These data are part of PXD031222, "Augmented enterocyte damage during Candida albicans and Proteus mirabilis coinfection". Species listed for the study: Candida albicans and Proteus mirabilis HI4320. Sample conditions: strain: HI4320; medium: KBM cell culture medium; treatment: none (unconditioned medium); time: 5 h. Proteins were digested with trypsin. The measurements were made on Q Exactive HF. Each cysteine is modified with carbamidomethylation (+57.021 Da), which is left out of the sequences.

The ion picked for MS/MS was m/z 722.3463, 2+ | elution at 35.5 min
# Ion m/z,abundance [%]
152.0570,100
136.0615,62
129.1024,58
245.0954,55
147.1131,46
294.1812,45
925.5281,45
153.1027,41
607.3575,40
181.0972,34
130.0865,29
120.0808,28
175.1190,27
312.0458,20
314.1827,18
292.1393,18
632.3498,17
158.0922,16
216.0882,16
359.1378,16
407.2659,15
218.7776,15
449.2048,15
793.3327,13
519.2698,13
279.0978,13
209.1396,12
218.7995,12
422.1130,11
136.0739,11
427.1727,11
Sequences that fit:
- PM[Oxidation]NCPGHVQIFK (high)
Molecular formula: C63H98N18O17S2
Precursor mass error: -1.3 ppm
Backbone bonds with an ion: 6 of 11
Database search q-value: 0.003
From protein: Threonine--tRNA ligase (thrS, B4ETK6)
Protein positions: 331-342
Assigned peaks: y1-H2O = 129.1024, b2 = 245.0954, y1 = 147.1131, y2 = 294.1812, y8 = 925.5281, b2-CH4SO = 181.0972, y1-NH3 = 130.0865, immonium F = 120.0808, internal-PGH = 292.1393, internal-PGHVQI = 632.3498, b3 = 359.1378, y3 = 407.2659, internal-PGHVQ = 519.2698